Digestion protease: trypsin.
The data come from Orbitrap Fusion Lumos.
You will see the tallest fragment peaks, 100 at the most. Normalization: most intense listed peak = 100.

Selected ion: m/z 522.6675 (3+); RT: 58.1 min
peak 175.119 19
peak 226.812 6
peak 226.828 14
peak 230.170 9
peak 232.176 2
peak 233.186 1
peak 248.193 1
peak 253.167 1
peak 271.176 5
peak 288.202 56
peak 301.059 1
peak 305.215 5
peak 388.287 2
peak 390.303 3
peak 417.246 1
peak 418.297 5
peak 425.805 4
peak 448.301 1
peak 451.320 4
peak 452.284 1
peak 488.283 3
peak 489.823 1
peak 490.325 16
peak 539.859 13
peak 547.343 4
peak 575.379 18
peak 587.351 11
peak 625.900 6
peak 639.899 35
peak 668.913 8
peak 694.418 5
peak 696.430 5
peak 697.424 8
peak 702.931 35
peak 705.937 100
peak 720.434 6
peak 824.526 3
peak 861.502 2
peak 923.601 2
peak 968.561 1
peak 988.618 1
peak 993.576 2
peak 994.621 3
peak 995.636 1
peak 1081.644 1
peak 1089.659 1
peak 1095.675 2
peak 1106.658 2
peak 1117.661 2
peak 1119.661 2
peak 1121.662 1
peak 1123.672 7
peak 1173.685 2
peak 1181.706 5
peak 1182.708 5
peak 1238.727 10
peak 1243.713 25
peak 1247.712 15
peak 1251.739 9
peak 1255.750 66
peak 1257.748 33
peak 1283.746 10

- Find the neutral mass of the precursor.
  The expression (m/z − 1.00728) × 3 evaluates to 1564.981 Da.

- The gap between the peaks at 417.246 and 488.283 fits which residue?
  The interval measures 71.037 and matches alanine (A), residue mass 71.037.

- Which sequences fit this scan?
  1. (tmtpro)-LK(tmtpro)EVAEIR | 0.99

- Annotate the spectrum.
  175.119 → y_1
271.176 → y_2-NH3
288.202 → y_2
305.215 → intact tag
390.303 → a_1
417.246 → y_3
418.297 → b_1
425.805 → b_2++
488.283 → y_4
490.325 → b_3++
539.859 → b_4++
575.379 → b_5++
587.351 → y_5
639.899 → b_6++

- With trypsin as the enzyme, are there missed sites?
  1 found, after K2.